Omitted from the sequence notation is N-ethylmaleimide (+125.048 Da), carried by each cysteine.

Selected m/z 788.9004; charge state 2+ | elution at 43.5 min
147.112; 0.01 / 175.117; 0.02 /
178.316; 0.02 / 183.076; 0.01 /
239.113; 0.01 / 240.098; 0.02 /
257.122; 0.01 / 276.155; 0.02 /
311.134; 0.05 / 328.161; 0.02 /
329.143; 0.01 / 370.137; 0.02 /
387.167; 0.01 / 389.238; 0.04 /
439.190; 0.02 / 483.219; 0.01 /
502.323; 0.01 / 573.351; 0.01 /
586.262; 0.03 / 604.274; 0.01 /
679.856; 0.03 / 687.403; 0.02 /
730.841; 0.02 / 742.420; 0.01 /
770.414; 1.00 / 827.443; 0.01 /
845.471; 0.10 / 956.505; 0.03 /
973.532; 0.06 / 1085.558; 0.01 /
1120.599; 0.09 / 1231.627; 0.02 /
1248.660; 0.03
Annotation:
y1	147.112
b2-H2O	183.076
y2	276.155
b3-H2O	311.134
internal-AQQ	328.161
b3	329.143
y3	389.238
b4-H2O	439.190
y4	502.323
y5	573.351
b5-H2O	586.262
b5	604.274
y12-H2O^2	679.856
y6	687.403
y8	845.471
y9-NH3	956.505
y9	973.532
y10	1120.599
y11-NH3	1231.627
y11	1248.660
Rank 1: EAQQFQGTNAIIEK
How sure: 99%
Calculated monoisotopic mass: 1575.7893 Da | Error: -1.9 ppm | Intensity explained: 35% | Cleavages seen: 10 of 13 | Source protein: Nuclear transport factor 2 (FGENESH: predicted gene_7.145, A0A061B070) | Protein positions: 39-52 | Protein's organism: Rhodotorula toruloides | Specificity: one end was not made by the enzyme

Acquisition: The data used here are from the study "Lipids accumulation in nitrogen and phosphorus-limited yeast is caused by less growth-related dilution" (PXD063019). Species listed for the study: Yarrowia lipolytica and Rhodotorula toruloides. Protein cleavage by trypsin. These are HCD spectra.